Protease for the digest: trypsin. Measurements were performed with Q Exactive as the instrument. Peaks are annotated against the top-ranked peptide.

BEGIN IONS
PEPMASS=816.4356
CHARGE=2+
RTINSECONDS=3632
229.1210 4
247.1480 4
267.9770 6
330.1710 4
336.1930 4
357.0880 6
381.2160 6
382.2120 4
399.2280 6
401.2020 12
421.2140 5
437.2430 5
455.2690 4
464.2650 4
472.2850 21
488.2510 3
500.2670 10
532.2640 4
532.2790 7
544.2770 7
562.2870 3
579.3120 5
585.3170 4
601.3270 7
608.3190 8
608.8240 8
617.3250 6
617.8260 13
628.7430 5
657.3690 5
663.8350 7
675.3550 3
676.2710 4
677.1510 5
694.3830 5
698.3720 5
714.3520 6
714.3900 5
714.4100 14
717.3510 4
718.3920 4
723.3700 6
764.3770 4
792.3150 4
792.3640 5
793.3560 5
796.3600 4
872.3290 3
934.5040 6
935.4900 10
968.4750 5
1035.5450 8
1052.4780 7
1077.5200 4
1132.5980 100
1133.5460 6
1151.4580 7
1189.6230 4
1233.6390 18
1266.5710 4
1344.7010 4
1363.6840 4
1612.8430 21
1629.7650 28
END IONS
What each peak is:
* 472.2850 = y4
* 601.3270 = y5
* 714.4100 = y6
* 934.5040 = y8
* 1035.5450 = y9
* 1132.5980 = y10
* 1233.6390 = y11
* 617.3250 = y11++
* 399.2280 = b4
* 500.2670 = b5
* 698.3720 = b7
* 608.3190 = y11-H2O++
* 381.2160 = b4-H2O
* 579.3120 = b6-H2O
* 608.8240 = y11-H2O++ iso1
Peptide call: GLVETPTGYIESLPR
Estimated confidence: 99%
PTMs: none
Theoretical neutral mass: 1630.8566 Da
Explained intensity: 43%
Bonds covered: 7 of 14
Observed mass: 1630.857 Da
Peptide ends: one end was not made by the enzyme
Residues the ladder does not order: G1-E4, G8-Y9, S12-R15